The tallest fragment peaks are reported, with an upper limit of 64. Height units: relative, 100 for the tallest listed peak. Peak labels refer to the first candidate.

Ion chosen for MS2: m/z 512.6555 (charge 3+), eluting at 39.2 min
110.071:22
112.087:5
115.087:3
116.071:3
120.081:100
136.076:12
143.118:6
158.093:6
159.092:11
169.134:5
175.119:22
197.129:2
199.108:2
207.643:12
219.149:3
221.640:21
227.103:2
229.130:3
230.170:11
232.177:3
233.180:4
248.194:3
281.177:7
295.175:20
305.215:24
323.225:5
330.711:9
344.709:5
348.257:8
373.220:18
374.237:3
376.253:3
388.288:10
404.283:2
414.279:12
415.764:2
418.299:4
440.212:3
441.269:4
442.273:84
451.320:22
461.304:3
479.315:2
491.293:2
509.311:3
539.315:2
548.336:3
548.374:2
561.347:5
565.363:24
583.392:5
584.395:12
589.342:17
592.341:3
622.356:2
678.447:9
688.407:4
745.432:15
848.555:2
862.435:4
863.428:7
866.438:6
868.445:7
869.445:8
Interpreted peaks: y1 +K[TMTpro] 451.32; y2 +N 565.36; y3 +L 678.45; y5 +GI 848.56; b1 +[TMTpro]-H 442.27; b1^2+ 221.64; b2 +F 589.34; b2^2+ 295.18; b3 +V 688.41; b3^2+ 344.71; b4 +G 745.43; b4^2+ 373.22; y2-NH3 548.34; a1 414.28; a2 561.35; H immonium 110.07; F immonium 120.08; intact tag 305.22
Sequences that fit:
1. [TMTpro]-HFVGILNK[TMTpro] (confidence 99%)
Formula: C60[13C]14H120N14[15N]4O16; Mass error: -2.2 ppm; Share of listed intensity explained: 62%; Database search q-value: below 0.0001; Measured neutral mass: 1534.945 Da; Residues whose order the peaks leave open: none

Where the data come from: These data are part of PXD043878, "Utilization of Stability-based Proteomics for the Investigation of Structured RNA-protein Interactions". Species: Homo sapiens. Protease used: trypsin. The mass spectrometer used was Orbitrap Exploris 480, with HCD as the fragmentation method.